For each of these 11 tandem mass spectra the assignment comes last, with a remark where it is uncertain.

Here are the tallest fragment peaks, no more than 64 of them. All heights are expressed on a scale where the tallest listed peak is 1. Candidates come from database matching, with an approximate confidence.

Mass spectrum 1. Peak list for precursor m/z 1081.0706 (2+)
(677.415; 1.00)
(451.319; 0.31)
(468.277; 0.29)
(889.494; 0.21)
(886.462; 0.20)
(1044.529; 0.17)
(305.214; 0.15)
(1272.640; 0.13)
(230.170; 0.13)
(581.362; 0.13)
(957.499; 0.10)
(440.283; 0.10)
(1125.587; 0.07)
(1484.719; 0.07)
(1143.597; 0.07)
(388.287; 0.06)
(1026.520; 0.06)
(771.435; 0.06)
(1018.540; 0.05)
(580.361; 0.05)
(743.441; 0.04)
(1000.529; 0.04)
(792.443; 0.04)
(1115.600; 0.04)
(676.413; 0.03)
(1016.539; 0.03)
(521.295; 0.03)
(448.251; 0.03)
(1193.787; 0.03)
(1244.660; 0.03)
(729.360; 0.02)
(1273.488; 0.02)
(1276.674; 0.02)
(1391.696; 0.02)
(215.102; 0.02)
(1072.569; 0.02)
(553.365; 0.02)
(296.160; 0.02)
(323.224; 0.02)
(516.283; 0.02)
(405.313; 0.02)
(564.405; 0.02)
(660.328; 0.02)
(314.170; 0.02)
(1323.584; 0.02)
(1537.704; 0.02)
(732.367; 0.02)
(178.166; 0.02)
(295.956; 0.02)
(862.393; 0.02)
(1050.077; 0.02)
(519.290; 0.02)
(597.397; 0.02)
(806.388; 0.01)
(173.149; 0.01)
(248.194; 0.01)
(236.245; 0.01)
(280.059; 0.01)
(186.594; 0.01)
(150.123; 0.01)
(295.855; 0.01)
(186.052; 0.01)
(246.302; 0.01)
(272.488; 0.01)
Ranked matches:
1. [+304.2071]-YLW[+3.9949]DASVEPDPEK[+304.2071] 90%
PTMs: a TMTpro tag on the N-terminus, oxidation to kynurenine on W3 and a TMTpro tag on K13 | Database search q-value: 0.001 | Protein's organism: Mus musculus | Order not fixed by the main ion series: none
Peak assignments: 305.214 [intact tag], 440.283 [a1], 451.319 [y1], 468.277 [b1], 553.365 [a2], 580.361 [y2], 581.362 [b2], 677.415 [y3], 743.441 [a3], 771.435 [b3], 792.443 [y4], 886.462 [b4], 889.494 [y5], 957.499 [b5], 1000.529 [y6-H2O], 1016.539 [a6], 1018.540 [y6], 1026.520 [b6-H2O], 1044.529 [b6], 1115.600 [a7], 1125.587 [b7-H2O], 1143.597 [b7], 1272.640 [b8], 1484.719 [b10]

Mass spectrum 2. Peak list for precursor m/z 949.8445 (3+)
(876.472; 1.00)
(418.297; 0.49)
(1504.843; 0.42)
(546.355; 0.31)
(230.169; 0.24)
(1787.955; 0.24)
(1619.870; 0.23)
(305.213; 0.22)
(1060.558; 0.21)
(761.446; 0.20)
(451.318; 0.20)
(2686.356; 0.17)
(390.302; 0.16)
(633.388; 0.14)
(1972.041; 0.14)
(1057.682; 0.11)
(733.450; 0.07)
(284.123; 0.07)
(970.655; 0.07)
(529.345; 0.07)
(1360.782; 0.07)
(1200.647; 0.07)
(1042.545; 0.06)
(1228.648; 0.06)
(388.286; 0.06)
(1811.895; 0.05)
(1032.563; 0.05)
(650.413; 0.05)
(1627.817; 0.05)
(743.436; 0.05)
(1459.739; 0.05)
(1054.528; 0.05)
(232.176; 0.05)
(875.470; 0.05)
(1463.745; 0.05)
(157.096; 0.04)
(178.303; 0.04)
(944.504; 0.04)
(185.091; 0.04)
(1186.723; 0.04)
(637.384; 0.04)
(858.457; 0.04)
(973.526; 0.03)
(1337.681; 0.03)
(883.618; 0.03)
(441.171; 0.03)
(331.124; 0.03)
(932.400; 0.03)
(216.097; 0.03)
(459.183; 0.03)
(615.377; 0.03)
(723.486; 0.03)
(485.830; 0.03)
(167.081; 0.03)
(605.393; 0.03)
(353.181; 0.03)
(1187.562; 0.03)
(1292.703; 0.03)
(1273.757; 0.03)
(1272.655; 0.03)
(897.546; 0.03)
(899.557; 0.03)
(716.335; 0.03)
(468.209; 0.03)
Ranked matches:
1. [+304.2071]-LQSQDPSPAN[+0.9840]GSSSESSK[+304.2071]K[+304.2071] 98%
PTMs: a TMTpro tag on the N-terminus, deamidation on N10, a TMTpro tag on K18 and a TMTpro tag on K19 | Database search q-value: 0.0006 | Protein's organism: Mus musculus | Order not fixed by the main ion series: P8-A9, G11-S12
Peak assignments: 157.096 [int PS-CO], 167.081 [int PS-H2O], 185.091 [int PS], 216.097 [int QS], 284.123 [int PAN[+0.9840]], 305.213 [intact tag], 331.124 [int SQD], 353.181 [int PSPA], 390.302 [a1], 418.297 [b1], 451.318 [y1], 459.183 [int QSQD], 468.209 [int PSPAN[+0.9840]], 485.830 [y3++], 529.345 [y4++], 546.355 [b2], 605.393 [a3], 615.377 [b3-H2O], 633.388 [b3], 637.384 [y6++], 733.450 [a4], 743.436 [b4-H2O], 761.446 [b4], 858.457 [b5-H2O], 876.472 [b5], 883.618 [y2], 970.655 [y3], 973.526 [b6], 1032.563 [a7], 1042.545 [b7-H2O], 1057.682 [y4], 1060.558 [b7], 1186.723 [y5], 1200.647 [a9], 1228.648 [b9], 1273.757 [y6], 1360.782 [y7], 1504.843 [y9], 1619.870 [y10], 1787.955 [y12], 1972.041 [y14]

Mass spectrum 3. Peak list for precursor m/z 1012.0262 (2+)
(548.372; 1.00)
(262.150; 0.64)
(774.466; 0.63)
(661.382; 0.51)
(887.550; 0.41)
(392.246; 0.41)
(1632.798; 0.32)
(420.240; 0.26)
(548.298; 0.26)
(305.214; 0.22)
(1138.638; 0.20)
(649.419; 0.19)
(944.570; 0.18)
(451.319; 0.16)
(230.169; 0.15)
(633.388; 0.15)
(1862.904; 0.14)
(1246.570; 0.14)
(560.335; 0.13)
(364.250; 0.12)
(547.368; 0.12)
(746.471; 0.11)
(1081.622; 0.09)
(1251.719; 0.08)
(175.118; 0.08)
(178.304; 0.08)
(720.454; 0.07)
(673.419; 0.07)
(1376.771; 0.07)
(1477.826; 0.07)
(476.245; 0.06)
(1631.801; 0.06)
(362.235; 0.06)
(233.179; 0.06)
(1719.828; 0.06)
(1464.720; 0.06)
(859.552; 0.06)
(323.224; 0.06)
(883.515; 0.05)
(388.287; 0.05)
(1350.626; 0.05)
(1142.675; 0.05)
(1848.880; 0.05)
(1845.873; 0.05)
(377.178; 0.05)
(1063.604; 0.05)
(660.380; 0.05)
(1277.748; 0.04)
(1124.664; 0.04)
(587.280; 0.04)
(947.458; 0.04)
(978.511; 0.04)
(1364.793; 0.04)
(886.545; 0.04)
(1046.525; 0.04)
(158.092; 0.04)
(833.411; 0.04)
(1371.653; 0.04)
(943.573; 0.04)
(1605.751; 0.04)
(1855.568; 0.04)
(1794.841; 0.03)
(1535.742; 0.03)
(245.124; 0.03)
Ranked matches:
1. [+304.2071]-SPAISW[+31.9898]VNNLEVDSR 90%
PTMs: a TMTpro tag on the N-terminus and dioxidation on W6 | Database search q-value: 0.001 | Protein's organism: Mus musculus | Order not fixed by the main ion series: P2-A3, S5-W6, V7-E11
Peak assignments: 158.092 [y1-NH3], 175.118 [y1], 245.124 [y2-NH3], 262.150 [y2], 305.214 [intact tag], 364.250 [a1], 377.178 [y3], 392.246 [b1], 476.245 [y4], 560.335 [b3], 587.280 [y5-H2O], 673.419 [b4], 978.511 [b6], 1246.570 [y10-NH3], 1350.626 [y11], 1631.801 [y14]

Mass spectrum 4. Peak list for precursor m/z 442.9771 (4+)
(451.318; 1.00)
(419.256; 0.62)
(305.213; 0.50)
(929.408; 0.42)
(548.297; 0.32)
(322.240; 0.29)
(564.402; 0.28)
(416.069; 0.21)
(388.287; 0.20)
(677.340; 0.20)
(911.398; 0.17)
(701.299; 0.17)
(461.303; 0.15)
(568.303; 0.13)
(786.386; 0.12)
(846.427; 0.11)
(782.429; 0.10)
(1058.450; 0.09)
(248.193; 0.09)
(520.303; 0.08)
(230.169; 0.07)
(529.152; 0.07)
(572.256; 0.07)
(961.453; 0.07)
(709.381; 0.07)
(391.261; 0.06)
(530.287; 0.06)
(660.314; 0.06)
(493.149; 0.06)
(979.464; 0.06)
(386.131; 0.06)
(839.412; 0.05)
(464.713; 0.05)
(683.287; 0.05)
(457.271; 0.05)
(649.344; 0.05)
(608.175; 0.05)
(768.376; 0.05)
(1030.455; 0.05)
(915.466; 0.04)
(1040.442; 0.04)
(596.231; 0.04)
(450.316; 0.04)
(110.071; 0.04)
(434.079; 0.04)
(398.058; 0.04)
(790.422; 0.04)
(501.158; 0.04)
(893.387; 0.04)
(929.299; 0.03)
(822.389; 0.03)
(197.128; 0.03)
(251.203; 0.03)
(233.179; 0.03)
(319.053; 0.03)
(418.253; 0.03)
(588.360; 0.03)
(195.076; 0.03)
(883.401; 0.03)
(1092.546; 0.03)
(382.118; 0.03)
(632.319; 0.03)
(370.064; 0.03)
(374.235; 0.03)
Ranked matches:
1. [+304.2071]-NEEIDEM[+15.9949]IK[+304.2071] plus an aluminium ion in place of three protons (+23.958 Da), site not determined 90%
Protein's organism: Mus musculus
Peak assignments: 305.213 [intact tag], 382.118 [int EID[+23.9581]], 391.261 [a1], 398.058 [int D[+23.9581]EM[+15.9949]-H2O], 416.069 [int D[+23.9581]EM[+15.9949]], 419.256 [b1], 451.318 [y1], 520.303 [a2], 529.152 [int ID[+23.9581]EM[+15.9949]], 530.287 [b2-H2O], 548.297 [b2], 564.402 [y2], 649.344 [a3], 660.314 [b3-NH3], 677.340 [b3], 790.422 [b4], 911.398 [b5-H2O], 915.466 [y5-CH4SO], 929.408 [b5], 961.453 [y5-H2O], 979.464 [y5], 1030.455 [a6], 1040.442 [b6-H2O], 1058.450 [b6], 1092.546 [y6]

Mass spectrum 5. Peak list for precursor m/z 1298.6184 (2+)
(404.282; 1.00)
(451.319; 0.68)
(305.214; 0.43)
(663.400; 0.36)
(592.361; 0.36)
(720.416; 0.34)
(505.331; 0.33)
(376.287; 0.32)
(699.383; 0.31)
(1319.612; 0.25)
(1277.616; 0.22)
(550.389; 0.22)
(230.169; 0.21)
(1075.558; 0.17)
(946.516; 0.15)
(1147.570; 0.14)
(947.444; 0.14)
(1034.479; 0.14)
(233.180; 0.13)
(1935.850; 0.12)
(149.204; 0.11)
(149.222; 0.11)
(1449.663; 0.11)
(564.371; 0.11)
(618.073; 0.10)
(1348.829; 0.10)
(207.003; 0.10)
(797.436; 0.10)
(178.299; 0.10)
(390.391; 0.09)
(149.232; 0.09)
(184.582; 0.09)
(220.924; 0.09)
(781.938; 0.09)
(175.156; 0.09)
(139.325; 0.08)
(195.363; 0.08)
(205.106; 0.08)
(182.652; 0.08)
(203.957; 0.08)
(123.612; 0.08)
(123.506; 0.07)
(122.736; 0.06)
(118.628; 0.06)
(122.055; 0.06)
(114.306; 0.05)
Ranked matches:
1. [+304.2071]-VTSAGPEESDGDLSC[+45.9877]VC[+45.9877]VK[+304.2071] 90%
Protein's organism: Mus musculus
Peak assignments: 305.214 [intact tag], 376.287 [a1], 404.282 [b1], 451.319 [y1], 505.331 [b2], 550.389 [y2], 564.371 [a3], 592.361 [b3], 663.400 [b4], 699.383 [y3], 720.416 [b5], 946.516 [b7], 947.444 [y5], 1034.479 [y6], 1075.558 [b8], 1147.570 [y7], 1277.616 [b10], 1319.612 [y9], 1449.663 [b12]

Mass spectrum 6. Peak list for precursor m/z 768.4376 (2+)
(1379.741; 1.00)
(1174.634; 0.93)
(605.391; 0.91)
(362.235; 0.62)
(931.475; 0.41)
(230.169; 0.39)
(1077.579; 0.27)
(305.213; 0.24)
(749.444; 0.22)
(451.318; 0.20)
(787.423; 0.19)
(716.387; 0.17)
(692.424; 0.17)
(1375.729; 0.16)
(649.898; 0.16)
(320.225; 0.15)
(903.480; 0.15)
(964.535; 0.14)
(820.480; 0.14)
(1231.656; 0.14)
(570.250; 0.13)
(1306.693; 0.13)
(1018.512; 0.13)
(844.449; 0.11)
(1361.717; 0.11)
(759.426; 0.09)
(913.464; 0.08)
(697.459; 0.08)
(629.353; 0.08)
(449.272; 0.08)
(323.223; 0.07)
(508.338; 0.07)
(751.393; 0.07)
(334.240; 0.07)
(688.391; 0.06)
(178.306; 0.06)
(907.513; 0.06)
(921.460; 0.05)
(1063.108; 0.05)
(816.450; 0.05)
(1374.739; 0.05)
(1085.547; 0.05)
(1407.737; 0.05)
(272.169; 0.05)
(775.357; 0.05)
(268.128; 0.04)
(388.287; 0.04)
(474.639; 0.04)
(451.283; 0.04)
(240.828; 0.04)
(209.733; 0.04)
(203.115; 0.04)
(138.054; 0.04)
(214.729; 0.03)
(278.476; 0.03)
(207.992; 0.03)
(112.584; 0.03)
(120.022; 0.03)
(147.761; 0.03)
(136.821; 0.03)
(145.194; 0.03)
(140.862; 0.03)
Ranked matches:
1. [+304.2071]-GPP[+15.9949]GSAGSPGK[+304.2071] 75%
2. something else 25%
Peak assignments: 268.128 [int PP[+15.9949]G], 305.213 [intact tag], 334.240 [a1], 362.235 [b1], 451.318 [y1], 508.338 [y2], 605.391 [y3], 629.353 [b4], 688.391 [a5], 692.424 [y4], 716.387 [b5], 749.444 [y5], 759.426 [prec-H2O++], 787.423 [b6], 816.450 [a7], 820.480 [y6], 844.449 [b7], 903.480 [a8], 907.513 [y7], 913.464 [b8-H2O], 931.475 [b8], 964.535 [y8], 1077.579 [y9], 1085.547 [b10], 1174.634 [y10]

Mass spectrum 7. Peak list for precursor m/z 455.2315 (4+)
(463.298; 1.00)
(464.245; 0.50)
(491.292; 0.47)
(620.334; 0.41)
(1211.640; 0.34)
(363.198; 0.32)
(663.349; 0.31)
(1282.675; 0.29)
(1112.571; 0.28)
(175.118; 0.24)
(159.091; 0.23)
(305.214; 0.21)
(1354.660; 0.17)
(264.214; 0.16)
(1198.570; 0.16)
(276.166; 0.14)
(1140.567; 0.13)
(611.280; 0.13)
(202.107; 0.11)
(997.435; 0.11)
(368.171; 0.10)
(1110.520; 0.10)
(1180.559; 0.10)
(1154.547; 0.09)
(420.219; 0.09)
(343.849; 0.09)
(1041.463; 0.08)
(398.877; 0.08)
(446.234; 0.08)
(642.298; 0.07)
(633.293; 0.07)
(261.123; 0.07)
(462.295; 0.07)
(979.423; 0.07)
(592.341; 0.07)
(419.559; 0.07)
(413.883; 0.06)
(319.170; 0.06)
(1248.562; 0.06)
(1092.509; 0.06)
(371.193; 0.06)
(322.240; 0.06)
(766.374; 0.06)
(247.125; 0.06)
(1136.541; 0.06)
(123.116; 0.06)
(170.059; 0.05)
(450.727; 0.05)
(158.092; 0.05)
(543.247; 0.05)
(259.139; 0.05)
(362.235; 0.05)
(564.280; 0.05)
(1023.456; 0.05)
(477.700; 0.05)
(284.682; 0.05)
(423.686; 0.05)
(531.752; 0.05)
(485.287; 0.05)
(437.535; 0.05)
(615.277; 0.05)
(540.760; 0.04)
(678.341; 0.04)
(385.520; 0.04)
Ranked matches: not identified

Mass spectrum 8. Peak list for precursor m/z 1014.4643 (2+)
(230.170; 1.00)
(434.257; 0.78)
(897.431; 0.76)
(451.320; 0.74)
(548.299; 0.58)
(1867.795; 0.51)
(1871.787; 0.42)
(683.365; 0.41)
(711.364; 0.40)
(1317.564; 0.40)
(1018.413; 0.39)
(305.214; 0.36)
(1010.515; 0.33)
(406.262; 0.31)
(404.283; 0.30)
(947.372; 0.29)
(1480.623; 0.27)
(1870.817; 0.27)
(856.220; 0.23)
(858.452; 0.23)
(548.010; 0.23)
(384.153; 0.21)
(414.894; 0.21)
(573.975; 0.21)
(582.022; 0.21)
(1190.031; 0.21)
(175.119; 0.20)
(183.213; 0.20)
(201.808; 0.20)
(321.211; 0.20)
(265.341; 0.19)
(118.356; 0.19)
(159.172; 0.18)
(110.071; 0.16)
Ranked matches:
1. [+304.2071]-ENYGELADC[+45.9877]C[+45.9877]T[-18.0106]K[+304.2071] 30%
2. [+304.2071]-ENYGELAD[-18.0106]C[+45.9877]C[+45.9877]TK[+304.2071] 5%
3. something else 65%
The peaks do not settle the modification site.
Peak assignments (first sequence): 305.214 [intact tag], 406.262 [a1], 434.257 [b1], 451.320 [y1], 548.299 [b2], 683.365 [y3], 711.364 [b3], 897.431 [b5], 947.372 [y5], 1010.515 [b6], 1018.413 [y6], 1317.564 [y9], 1480.623 [y10]

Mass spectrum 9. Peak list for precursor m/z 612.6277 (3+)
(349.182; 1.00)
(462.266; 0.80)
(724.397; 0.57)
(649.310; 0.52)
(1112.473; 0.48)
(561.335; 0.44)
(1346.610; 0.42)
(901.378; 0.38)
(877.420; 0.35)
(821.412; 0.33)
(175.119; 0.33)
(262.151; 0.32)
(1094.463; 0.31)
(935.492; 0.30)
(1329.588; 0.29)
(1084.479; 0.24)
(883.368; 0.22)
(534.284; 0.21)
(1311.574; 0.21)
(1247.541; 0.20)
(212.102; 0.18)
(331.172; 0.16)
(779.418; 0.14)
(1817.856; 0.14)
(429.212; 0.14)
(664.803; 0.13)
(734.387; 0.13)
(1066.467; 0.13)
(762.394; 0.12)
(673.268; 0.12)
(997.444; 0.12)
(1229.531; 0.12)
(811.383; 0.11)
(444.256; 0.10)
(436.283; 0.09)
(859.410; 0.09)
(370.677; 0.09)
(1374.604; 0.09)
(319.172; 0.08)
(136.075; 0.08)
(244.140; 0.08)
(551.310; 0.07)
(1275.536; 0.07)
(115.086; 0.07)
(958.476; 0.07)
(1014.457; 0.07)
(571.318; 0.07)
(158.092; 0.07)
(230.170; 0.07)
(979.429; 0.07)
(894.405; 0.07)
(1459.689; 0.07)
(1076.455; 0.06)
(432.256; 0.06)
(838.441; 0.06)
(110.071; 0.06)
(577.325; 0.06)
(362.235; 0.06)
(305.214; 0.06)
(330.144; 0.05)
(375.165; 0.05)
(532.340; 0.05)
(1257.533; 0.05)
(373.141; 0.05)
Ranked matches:
1. [+304.2071]-GGDDLDPNYVLSSR with an aluminium ion in place of three protons (+23.958 Da); the site is not settled 90%
Peak assignments: 136.075 [imm. Y], 158.092 [y1-NH3], 175.119 [y1], 212.102 [int PN], 244.140 [y2-H2O], 262.151 [y2], 305.214 [intact tag], 331.172 [y3-H2O], 349.182 [y3], 362.235 [b1], 375.165 [int PNY], 444.256 [y4-H2O], 462.266 [y4], 534.284 [b3], 561.335 [y5], 673.268 [b4], 724.397 [y6], 821.412 [y7-NH3], 838.441 [y7], 883.368 [b6-H2O], 901.378 [b6], 935.492 [y8], 1084.479 [a8], 1094.463 [b8-H2O], 1112.473 [b8], 1247.541 [a9], 1257.533 [b9-H2O], 1275.536 [b9], 1346.610 [a10], 1374.604 [b10]

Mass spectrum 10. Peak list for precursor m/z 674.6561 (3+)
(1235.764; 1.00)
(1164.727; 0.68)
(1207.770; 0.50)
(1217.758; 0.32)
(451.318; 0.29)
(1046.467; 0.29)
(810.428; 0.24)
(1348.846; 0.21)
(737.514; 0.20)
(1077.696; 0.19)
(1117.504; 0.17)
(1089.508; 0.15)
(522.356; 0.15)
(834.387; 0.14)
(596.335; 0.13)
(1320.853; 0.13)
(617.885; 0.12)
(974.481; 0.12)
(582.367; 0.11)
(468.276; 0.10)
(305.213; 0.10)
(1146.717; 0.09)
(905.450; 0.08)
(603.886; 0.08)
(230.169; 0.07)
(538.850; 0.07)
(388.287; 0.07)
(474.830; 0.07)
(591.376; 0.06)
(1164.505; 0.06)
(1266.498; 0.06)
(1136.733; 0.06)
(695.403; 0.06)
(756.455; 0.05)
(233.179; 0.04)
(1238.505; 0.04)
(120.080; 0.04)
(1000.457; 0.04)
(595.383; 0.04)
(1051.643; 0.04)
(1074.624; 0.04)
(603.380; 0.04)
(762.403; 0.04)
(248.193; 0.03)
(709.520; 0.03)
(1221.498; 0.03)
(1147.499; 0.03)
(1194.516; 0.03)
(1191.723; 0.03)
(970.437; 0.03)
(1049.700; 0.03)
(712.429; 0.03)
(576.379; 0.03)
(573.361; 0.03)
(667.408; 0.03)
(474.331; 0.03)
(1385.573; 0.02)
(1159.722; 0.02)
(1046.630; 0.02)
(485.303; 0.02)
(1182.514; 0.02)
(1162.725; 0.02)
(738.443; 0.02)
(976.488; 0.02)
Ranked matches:
1. [+304.2071]-YQVDPDAC[+45.9877]FSAK[+304.2071] + an aluminium ion in place of three protons (+23.958 Da) (site open) 40%
2. something else 60%
Peak assignments: 120.080 [imm. F], 305.213 [intact tag], 451.318 [y1], 468.276 [b1], 522.356 [y2], 591.376 [y3-H2O], 596.335 [b2], 667.408 [a3], 695.403 [b3], 738.443 [y4-H2O], 756.455 [y4], 834.387 [b4], 905.450 [y5], 976.488 [y6], 1046.467 [b6], 1089.508 [a7], 1117.504 [b7], 1238.505 [a8], 1266.498 [b8]

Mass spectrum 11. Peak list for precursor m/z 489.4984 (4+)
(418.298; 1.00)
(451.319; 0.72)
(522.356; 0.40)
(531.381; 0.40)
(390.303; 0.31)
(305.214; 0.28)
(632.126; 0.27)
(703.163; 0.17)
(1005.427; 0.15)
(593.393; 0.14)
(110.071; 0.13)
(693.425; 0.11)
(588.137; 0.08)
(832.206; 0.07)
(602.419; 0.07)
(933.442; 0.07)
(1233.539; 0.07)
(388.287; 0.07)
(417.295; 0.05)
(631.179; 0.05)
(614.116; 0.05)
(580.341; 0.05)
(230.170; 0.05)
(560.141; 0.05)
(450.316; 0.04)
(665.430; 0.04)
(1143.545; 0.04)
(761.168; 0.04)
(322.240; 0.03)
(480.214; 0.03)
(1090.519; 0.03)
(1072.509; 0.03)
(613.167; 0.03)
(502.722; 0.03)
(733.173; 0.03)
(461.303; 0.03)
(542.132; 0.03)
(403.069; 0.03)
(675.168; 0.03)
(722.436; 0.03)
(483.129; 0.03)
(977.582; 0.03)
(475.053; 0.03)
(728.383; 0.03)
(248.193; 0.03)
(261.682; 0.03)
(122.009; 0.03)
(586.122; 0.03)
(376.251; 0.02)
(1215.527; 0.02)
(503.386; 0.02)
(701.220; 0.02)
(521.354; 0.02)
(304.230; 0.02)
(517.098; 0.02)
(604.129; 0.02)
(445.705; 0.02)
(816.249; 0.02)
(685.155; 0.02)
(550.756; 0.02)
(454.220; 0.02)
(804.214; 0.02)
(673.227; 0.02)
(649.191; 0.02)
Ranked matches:
1. [+304.2071]-ILAC[+45.9877]DDLDEAAK[+304.2071] + an aluminium ion in place of three protons (+23.958 Da) (site open) 40%
2. something else 60%
Peak assignments: 261.682 [y2++], 305.214 [intact tag], 390.303 [a1], 418.298 [b1], 451.319 [y1], 475.053 [int AC[+45.9877]D[+23.9581]D], 483.129 [int D[+23.9581]DLD], 503.386 [a2], 517.098 [int C[+45.9877]D[+23.9581]DL], 522.356 [y2], 531.381 [b2], 593.393 [y3], 602.419 [b3], 722.436 [y4], 1005.427 [b6], 1215.527 [b8-H2O], 1233.539 [b8]

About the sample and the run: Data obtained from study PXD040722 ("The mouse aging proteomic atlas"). The sample was sourced from Mus musculus. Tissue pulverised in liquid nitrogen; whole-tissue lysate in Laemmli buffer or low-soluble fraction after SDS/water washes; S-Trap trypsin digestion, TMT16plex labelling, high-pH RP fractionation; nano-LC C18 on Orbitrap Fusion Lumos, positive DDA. Digestion of the proteins employed trypsin. Instrument | Orbitrap Fusion Lumos.